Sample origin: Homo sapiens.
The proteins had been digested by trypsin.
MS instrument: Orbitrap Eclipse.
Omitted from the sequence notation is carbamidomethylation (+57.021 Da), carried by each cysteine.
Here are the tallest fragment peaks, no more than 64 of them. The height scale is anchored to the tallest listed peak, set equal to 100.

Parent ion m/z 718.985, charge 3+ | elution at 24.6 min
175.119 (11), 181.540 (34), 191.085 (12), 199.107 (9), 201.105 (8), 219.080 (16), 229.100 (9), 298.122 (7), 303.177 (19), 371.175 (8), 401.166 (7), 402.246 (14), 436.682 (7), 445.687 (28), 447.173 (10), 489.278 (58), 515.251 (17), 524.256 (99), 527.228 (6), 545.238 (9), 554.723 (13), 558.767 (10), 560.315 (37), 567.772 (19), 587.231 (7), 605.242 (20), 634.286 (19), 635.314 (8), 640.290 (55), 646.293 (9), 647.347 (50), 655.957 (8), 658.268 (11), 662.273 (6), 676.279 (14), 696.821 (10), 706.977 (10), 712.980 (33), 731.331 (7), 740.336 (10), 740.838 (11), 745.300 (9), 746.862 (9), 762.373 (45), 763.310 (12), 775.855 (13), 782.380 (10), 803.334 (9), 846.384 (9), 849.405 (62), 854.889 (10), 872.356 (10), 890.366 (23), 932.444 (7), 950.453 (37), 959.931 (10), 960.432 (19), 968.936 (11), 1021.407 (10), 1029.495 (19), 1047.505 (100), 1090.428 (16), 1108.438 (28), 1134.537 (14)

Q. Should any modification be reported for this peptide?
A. No reportable modification.

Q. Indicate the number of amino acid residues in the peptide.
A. Residue count: 22.

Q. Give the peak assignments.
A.
mz,ion
175.119,y1
303.177,y2
402.246,y3
489.278,y4
560.315,y5
647.347,y6
762.373,y7
849.405,y8
950.453,y9
1047.505,y10
524.256,y10(2+)
1134.537,y11
567.772,y11(2+)
696.821,y14(2+)
740.336,y15(2+)
775.855,y16(2+)
854.889,y18(2+)
968.936,y20(2+)
646.293,y20(3+)
219.080,b2
447.173,b4
605.242,b6
676.279,b7
763.310,b8
1021.407,b11
1108.438,b12
932.444,y9-H2O
1029.495,y10-H2O
515.251,y10-H2O(2+)
558.767,y11-H2O(2+)
731.331,y15-H2O(2+)
846.384,y18-NH3(2+)
959.931,y20-H2O(2+)
298.122,b3-H2O
587.231,b6-H2O
658.268,b7-H2O
745.300,b8-H2O
1090.428,b12-H2O
191.085,a2
712.980,precursor-H2O(3+)
199.107,PT internal
201.105,PM-CO internal
229.100,PM internal
401.166,PTSD internal
545.238,PMGTAS internal
740.838,y15(2+) isotope
960.432,y20-H2O(2+) isotope

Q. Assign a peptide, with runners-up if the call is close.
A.
* MSPMGTASGSNSPTSDSASVQR (firm)